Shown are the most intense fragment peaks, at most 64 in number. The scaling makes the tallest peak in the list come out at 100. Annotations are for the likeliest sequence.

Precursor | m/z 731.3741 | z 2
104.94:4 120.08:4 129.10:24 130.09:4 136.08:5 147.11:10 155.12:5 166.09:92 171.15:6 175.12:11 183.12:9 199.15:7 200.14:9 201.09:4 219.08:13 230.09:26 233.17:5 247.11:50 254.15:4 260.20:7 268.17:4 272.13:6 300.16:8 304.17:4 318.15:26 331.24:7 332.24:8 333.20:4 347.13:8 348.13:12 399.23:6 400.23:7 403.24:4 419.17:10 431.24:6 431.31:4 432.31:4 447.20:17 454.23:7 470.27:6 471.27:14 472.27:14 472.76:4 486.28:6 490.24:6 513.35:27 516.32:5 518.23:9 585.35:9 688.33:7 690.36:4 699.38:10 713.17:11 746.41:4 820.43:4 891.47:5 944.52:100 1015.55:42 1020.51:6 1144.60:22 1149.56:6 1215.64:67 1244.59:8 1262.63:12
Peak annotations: y_1 = 175.12 | y_2 = 304.17 | y_3 = 403.24 | y_4 = 516.32 | y_6 = 746.41 | y_8 = 944.52 | y_8^2 = 472.76 | y_9 = 1015.55 | y_10 = 1144.60 | y_11 = 1215.64 | b_2 = 247.11 | b_3 = 318.15 | b_4 = 447.20 | b_5 = 518.23 | b_2-64 = 183.12 | b_3-64 = 254.15 | b_5-64 = 454.23 | a_5 = 490.24 | parent-64^2 = 699.38 | internal AE = 201.09 | internal M[+15.9949]A = 219.08 | internal AEA = 272.13 | internal PTT = 300.16 | internal M[+15.9949]AE = 348.13 | internal M[+15.9949]AEA = 419.17
Possible sequences:
* VM[+15.9949]AEAPTTELVER - confident
Molecular formula: C61H104N16O23S
Theoretical neutral mass: 1460.7181 Da
Precursor error: +10.6 ppm
Share of listed intensity explained: 53%
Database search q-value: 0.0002
Observed mass: 1460.734 Da

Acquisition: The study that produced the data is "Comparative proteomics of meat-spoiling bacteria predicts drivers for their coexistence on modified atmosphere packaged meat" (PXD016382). Conditions of this sample: material: bacterial cells; medium: meat simulation medium; time: exponential growth phase. Digest: trypsin. MS/MS on Q Exactive HF-X, fragmentation by HCD.